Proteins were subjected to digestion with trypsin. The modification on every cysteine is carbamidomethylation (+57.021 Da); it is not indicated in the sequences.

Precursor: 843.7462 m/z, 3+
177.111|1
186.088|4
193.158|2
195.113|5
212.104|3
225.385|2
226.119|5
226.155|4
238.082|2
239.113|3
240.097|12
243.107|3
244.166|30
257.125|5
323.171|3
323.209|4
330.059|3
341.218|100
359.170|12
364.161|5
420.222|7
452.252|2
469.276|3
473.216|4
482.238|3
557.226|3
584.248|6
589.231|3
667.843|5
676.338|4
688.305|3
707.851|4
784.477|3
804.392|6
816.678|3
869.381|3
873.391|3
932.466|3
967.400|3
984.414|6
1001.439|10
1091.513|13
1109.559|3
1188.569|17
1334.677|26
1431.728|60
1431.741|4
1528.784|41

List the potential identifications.
NPFNQSGQQPPPQQQQQQQPPK [99%]

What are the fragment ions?
244.166 y2, 341.218 y3, 469.276 y4, 1109.559 y9, 1334.677 y11, 667.843 y11²⁺, 1431.728 y12, 1528.784 y13, 212.104 b2, 359.170 b3, 473.216 b4, 688.305 b6, 873.391 b8, 1001.439 b9, 226.155 y2-H2O, 323.209 y3-H2O, 452.252 y4-NH3, 707.851 y12-NH3²⁺, 584.248 b5-NH3, 984.414 b9-NH3, 186.088 int GQ, 195.113 int PP, 226.119 int QP, 243.107 int NQ, 257.125 int QQ, 323.171 int QPP, 420.222 int QPPP, 482.238 int PQQQ, 676.338 int PPPQQQ

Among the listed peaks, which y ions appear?
y2, y3, y4, y9, y11, y12 and y13.

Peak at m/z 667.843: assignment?
The peak at m/z 667.843 is assigned to y11²⁺, which represents the last 11 residues (PQQQQQQQPPK), charge 2+.